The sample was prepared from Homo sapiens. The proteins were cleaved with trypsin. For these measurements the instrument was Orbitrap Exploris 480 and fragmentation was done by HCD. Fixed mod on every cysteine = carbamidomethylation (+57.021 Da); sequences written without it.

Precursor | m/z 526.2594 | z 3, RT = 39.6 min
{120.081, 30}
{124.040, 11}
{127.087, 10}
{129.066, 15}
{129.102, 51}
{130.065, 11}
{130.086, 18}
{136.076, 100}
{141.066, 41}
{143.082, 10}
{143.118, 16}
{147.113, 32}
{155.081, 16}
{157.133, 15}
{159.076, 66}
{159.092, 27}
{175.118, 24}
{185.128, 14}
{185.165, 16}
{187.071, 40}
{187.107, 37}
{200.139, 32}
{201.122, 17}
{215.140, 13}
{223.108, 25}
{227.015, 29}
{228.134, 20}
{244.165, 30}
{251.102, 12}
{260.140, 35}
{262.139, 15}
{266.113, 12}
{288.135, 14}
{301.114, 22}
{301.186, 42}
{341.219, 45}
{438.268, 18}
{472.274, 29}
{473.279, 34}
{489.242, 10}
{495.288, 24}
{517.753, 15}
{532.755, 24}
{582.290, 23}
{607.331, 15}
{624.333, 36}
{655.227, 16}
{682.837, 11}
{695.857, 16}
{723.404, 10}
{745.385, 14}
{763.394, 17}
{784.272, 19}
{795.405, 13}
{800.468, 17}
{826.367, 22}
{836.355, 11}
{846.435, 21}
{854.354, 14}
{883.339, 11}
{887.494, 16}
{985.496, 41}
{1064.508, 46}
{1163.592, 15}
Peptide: no confident match